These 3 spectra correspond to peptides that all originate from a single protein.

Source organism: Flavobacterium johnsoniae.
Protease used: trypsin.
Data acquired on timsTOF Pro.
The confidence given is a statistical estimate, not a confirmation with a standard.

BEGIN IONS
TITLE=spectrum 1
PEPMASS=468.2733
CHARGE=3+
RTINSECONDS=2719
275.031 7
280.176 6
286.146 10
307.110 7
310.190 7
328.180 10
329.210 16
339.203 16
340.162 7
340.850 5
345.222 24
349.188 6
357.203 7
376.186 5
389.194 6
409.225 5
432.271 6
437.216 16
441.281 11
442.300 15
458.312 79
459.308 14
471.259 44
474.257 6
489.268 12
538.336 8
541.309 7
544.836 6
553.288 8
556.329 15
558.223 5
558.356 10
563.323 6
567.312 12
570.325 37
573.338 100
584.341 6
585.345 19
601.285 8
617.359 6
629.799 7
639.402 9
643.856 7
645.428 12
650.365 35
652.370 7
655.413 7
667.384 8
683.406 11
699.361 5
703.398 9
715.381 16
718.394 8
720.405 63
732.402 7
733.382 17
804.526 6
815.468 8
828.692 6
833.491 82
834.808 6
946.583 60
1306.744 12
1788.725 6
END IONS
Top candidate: VNDKLLFDLGLR [0.99]
Labelled peaks: 573.338: y5; 833.491: y7; 458.312: y4; 720.405: y6; 946.583: y8; 471.259: int(NDKL); 570.325: b5; 345.222: y3; 489.268: int(LLFD); 441.281: y4-NH3; 683.406: b6; 815.468: y7-H2O; 553.288: b5-NH3; 643.856: y11-NH3++; 655.413: a6; 652.370: y11++; 376.186: int(LFD)

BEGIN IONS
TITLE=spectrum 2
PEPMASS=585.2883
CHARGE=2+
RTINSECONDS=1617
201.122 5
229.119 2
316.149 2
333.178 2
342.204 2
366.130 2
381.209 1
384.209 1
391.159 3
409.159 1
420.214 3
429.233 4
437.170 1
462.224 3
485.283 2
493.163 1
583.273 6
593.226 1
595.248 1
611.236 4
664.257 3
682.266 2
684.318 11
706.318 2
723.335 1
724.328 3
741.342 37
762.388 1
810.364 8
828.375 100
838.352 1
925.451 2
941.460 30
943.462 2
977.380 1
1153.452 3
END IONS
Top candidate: DLISGTYSDAK [0.99]
Labelled peaks: 828.375: y8; 741.342: y7; 941.460: y9; 684.318: y6; 810.364: y8-H2O; 583.273: y5; 201.122: a2; 429.233: b4; 462.224: y9-H2O++; 420.214: y4; 333.178: y3; 229.119: b2; 366.130: int(YSD); 316.149: y3-NH3; 342.204: b3; 723.335: y7-H2O; 437.170: int(YSDA)

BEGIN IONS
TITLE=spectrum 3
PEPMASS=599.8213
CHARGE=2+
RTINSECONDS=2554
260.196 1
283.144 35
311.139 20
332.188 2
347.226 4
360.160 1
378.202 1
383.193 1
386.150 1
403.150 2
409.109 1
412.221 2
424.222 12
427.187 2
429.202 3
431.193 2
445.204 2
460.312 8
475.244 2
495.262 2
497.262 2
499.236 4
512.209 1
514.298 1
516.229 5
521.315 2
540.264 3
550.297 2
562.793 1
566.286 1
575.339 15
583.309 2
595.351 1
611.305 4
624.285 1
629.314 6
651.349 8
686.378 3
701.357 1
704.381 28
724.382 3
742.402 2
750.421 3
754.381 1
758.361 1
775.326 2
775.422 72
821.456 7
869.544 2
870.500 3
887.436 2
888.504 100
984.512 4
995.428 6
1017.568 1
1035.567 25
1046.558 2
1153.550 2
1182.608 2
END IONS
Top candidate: YFLAEDLSIK [0.99]
Labelled peaks: 888.504: y8; 775.422: y7; 283.144: a2; 704.381: y6; 1035.567: y9; 311.139: b2; 575.339: y5; 424.222: b3; 460.312: y4; 347.226: y3; 686.378: y6-H2O; 870.500: y8-H2O; 495.262: b4; 1017.568: y9-H2O; 260.196: y2

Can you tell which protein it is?
TonB-dependent receptor, plug (Fjoh_1438, A5FJZ8).

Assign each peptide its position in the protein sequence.
DLISGTYSDAK (62-72), VNDKLLFDLGLR (585-596), YFLAEDLSIK (648-657).

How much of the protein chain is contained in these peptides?
33 of 928 residues; coverage 4%.